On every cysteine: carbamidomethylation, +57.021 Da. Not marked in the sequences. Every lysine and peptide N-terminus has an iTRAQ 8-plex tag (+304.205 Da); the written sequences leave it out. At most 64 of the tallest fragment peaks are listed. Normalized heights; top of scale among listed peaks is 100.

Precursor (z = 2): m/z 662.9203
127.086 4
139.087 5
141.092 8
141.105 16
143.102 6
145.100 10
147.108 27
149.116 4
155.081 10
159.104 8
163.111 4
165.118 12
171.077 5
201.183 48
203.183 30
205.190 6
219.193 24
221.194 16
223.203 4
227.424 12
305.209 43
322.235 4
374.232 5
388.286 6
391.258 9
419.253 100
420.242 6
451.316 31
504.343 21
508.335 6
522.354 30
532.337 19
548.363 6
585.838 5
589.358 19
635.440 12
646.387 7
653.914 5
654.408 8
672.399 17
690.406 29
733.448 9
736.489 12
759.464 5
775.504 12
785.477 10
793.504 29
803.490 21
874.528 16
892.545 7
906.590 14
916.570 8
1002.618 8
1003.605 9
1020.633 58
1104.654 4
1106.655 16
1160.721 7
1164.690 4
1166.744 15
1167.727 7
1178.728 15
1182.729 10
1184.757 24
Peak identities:
| m/z | ion |
|---|---|
| 451.316 | y1 +K |
| 522.354 | y2 +A |
| 635.440 | y3 +I |
| 736.489 | y4 +T |
| 793.504 | y5 +G |
| 906.590 | y6 +L |
| 419.253 | b1 +N |
| 532.337 | b2 +L |
| 589.358 | b3 +G |
| 690.406 | b4 +T |
| 803.490 | b5 +I |
| 874.528 | b6 +A |
| 672.399 | b4-H2O |
| 785.477 | b5-H2O |
| 391.258 | a1 |
| 504.343 | a2 |
| 653.914 | prec-H2O++ |
| 654.408 | prec-NH3++ |
| 305.209 | tag ion |
Plausible peptides:
#1 NLGTIAK	0.99
Cleavages seen: 6 of 6; Precursor neutral mass: 1323.826 Da; Order not shown by the fragments: none

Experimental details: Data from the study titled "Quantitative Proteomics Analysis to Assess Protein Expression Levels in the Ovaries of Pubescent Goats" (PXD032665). Biological source: Capra hircus. Experimental condition: strain: Anhui white goat; material: ovary; itraq mix: prepubertal and pubertal ovaries. Proteolytic enzyme: trypsin. The experiment used Q Exactive HF as its mass spectrometer.